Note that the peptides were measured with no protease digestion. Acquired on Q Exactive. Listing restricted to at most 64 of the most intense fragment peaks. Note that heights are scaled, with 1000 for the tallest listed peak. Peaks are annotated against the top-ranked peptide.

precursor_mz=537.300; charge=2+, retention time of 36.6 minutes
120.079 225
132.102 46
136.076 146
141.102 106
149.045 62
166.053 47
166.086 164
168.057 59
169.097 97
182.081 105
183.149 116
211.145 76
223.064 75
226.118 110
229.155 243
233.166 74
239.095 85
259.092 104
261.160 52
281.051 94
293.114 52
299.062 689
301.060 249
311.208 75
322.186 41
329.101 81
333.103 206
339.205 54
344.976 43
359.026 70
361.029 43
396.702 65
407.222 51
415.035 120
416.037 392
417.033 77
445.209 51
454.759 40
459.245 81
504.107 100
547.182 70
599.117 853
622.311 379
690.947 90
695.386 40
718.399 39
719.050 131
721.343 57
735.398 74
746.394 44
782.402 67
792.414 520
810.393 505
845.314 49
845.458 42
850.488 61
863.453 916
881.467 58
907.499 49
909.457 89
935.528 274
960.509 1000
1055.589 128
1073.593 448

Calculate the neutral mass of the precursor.
1072.585 Da; that is (m/z − 1.00728) times 2.

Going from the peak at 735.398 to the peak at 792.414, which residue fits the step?
Peak-to-peak difference 57.016; matches glycine (G), residue mass 57.021.

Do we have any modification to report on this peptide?
No reportable modification.

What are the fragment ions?
166.086 y1 +F
322.186 y2 +R
459.245 y3 +H
622.311 y4 +Y
735.398 y5 +I
792.414 y6 +G
863.453 y7 +A
960.509 y8 +P
211.145 b2 +LP
339.205 b4 +AG
454.759 b8^2
183.149 a2
311.208 a4
1073.593 parent
226.118 int(PAG)
120.079 imm. F
136.076 imm. Y

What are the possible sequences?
{"LPAGIYHRF": "99%"}

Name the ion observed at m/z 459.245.
Ion y3 is the peak at m/z 459.245: the last 3 residues (HRF), charge 1+.

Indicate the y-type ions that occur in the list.
y1, y2, y3, y4, y5, y6, y7 and y8.

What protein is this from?
Acireductone dioxygenase (ADI1, Q9BV57), residues 127 to 135.